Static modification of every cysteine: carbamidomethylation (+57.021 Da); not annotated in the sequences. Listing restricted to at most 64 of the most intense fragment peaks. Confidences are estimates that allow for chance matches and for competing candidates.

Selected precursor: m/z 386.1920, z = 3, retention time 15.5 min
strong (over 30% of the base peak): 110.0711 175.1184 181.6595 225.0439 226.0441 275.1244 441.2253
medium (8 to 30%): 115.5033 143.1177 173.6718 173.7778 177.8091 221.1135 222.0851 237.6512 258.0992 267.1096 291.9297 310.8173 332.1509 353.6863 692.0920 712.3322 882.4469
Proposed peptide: HHGLAAEHER
Certainty: 99%
Mods: none
Molecular formula: C48H73N19O15
Monoisotopic mass: 1155.5534 Da
Share of listed intensity explained: 48%
Bond coverage: 5 of 9
Protein's organism: Mycobacterium tuberculosis
Identified fragments: imm(H) = 110.0711, y1 = 175.1184, y3++ = 221.1135, int(EH) = 267.1096, b2 = 275.1244, b3 = 332.1509, y3 = 441.2253, y6 = 712.3322, y8 = 882.4469

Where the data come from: organism=Mycobacterium tuberculosis H37Rv. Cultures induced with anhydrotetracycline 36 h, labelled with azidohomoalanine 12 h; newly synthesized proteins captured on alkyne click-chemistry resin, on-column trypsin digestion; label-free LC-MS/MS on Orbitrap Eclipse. Enzyme used for proteolysis: trypsin. The measurements were made on Orbitrap Eclipse.